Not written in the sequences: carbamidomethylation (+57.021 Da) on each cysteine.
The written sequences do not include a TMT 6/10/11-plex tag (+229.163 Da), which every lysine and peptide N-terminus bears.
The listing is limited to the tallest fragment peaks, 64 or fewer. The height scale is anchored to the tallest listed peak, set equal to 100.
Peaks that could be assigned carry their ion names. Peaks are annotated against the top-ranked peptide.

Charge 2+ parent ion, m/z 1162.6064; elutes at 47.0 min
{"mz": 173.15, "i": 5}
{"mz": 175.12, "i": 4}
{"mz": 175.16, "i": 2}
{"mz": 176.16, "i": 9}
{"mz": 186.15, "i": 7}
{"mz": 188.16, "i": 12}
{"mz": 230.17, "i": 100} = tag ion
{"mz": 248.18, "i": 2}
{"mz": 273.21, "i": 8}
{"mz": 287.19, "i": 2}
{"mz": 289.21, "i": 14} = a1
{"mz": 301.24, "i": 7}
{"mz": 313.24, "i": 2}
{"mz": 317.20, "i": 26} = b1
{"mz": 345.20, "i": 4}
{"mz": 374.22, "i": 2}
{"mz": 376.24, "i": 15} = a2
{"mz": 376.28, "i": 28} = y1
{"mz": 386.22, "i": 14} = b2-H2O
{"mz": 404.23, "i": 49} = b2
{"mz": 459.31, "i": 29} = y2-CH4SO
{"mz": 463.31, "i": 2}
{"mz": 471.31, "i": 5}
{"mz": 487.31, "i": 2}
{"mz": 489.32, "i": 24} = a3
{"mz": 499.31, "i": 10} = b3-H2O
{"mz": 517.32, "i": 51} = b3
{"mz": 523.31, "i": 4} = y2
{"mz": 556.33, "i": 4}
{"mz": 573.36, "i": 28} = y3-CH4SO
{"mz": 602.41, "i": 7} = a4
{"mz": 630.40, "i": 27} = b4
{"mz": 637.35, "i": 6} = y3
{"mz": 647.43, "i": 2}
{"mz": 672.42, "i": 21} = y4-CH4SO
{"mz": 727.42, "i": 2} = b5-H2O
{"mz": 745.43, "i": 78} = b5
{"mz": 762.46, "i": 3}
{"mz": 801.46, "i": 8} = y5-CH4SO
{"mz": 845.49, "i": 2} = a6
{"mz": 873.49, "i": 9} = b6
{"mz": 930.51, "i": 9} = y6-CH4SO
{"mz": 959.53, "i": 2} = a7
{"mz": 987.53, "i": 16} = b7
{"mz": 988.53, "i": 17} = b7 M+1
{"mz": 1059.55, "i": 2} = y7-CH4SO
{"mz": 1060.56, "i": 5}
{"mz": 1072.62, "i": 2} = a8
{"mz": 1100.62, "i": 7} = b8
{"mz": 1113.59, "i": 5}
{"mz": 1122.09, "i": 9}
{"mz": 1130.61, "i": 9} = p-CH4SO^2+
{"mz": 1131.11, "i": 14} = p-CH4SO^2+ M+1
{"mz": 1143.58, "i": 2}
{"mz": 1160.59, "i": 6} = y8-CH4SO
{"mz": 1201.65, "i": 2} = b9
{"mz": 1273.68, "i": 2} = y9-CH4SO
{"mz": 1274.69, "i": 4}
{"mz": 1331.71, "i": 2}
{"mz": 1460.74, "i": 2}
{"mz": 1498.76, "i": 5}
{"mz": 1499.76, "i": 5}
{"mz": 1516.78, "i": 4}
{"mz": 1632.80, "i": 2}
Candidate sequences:
#1 SSLLDQNLTEEEVNM[Oxidation]K (very strong)
Modified residues: oxidation on M15 | Molecular formula: C92[13C]8H168N22[15N]2O36S | Mass error: -0.0 ppm | Explained intensity: 83% | Bonds covered: 12 of 15 | Protein match: Dystonin (Dst, Q91ZU6) | Organism: Mus musculus | Neutral mass: 2323.198 Da | Order taken from the database: E10-V13

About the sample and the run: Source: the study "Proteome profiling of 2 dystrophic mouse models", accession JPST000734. Source organism: Mus musculus. Proteome profiling of tibialis anterior muscle from wild-type C57BL/6 mice and two dystrophin-deficient Duchenne muscular dystrophy models (mdx and mdx52) at three ages, with three mice per group. Each age was analysed as one TMT10 set containing all three genotypes, then fractionated by peptide isoelectric focusing. Experimental condition: strain: C57BL/6 background; material: tibialis anterior muscle; health: mixed: healthy and Duchenne muscular dystrophy models; time: 80 weeks of age; multiplexed genotypes: wild type, mdx, mdx52 (3 mice each); fraction: IEF fraction 21. Cleavage enzyme: trypsin. Acquisition: HCD on Q Exactive.